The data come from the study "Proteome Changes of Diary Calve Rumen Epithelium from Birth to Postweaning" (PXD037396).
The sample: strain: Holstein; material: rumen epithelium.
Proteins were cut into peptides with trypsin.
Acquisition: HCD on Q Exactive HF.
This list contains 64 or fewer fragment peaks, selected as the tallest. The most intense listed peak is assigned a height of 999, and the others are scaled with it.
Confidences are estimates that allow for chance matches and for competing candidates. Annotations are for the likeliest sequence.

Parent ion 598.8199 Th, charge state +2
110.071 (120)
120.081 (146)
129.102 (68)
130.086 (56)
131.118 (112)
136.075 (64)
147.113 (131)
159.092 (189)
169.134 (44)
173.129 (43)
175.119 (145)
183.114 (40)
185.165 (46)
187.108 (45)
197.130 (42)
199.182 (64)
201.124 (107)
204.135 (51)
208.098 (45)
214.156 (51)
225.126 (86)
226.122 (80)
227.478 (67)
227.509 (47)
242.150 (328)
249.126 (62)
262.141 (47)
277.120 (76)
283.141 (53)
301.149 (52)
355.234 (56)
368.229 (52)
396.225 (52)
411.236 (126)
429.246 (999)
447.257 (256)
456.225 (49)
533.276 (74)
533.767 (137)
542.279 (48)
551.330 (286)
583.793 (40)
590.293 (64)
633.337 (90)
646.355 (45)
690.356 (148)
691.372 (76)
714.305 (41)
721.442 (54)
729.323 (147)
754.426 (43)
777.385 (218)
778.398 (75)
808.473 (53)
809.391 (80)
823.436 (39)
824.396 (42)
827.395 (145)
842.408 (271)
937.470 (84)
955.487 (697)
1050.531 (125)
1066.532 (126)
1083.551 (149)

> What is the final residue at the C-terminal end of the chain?
Lysine, i.e. K.

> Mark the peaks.
147.113: y1; 842.408: y7; 955.487: y8; 1083.551: y10; 542.279: y10^2; 242.150: b3; 355.234: b4; 937.470: b9; 1050.531: b10; 129.102: y1-H2O; 130.086: y1-NH3; 824.396: y7-H2O; 1066.532: y10-NH3; 533.276: y10-H2O^2; 533.767: y10-NH3^2; 214.156: a3; 110.071: immonium H; 159.092: immonium W

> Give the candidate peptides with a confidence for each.
  LAGLWGSDHLK - high, 85%

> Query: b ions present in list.
b3, b4, b9 and b10.

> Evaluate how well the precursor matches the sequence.
The calculated value is m/z 598.8248, and the resulting error is -8.1 ppm.

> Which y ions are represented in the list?
y1, y7, y8 and y10.

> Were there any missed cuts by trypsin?
Zero missed sites.